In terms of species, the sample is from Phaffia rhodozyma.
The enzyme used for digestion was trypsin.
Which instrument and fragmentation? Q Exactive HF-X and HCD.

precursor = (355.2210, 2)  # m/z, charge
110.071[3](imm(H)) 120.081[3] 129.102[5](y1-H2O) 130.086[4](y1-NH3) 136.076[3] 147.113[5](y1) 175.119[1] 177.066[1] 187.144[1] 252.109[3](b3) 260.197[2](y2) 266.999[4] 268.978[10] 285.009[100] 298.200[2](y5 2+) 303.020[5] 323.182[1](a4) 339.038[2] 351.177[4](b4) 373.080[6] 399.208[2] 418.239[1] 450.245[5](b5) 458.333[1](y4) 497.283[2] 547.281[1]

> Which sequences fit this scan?
GGHVVIK
Chance of being right: 99%
Next best: nothing close

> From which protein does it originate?
Eukaryotic translation initiation factor 5A (A0A0F7SQT9), residues 31 to 37.